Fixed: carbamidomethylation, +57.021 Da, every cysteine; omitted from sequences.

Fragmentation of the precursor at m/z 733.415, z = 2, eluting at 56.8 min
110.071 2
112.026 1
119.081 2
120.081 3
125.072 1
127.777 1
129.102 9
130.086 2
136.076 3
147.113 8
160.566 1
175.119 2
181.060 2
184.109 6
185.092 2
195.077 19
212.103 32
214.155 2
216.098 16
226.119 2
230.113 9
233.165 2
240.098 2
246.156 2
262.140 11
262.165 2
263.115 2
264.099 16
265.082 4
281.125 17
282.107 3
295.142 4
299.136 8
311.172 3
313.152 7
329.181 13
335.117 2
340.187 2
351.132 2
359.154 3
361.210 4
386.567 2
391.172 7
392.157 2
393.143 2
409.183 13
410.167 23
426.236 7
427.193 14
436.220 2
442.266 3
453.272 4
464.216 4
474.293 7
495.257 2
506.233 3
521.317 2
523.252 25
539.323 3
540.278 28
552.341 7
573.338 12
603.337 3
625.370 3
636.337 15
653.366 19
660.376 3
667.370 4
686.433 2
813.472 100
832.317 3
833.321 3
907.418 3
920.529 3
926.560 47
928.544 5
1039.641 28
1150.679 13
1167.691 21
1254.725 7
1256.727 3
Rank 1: NPSQLLPLELVDK (prob. 99%)
Mods: none; Elemental formula: C66H112N16O21; Intensity explained: 81%; Bond coverage: 10 of 12; From protein: U6 snRNA-associated Sm-like protein LSm5 (LSM5, Q9Y4Y9); Protein positions: 8-20; Observed mass: 1464.815 Da
Marked peaks:
813.472,y7
926.560,y8
212.103,b2
540.278,b5
1039.641,y9
523.252,b5-NH3
410.167,b4-NH3
1167.691,y10
195.077,b2-NH3
653.366,b6
281.125,b3-H2O
216.098,internal SQ
636.337,b6-NH3
427.193,b4
409.183,b4-H2O
329.181,internal SQL
1150.679,y10-NH3
262.140,y2
129.102,y1-H2O
147.113,y1
299.136,b3
313.152,internal PSQ
474.293,y4
426.236,internal PSQL
1254.725,y11
552.341,internal PLELV
184.109,a2
361.210,y3
453.272,internal LPLE
667.370,internal PLELVD
295.142,internal PSQ-H2O
603.337,y5
311.172,internal SQL-H2O
625.370,a6
539.323,internal PSQLL
282.107,b3-NH3
442.266,internal SQLL
185.092,internal PS
340.187,internal PLE
130.086,y1-NH3

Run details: The analysed material came from Homo sapiens. Spectra were acquired by HCD fragmentation.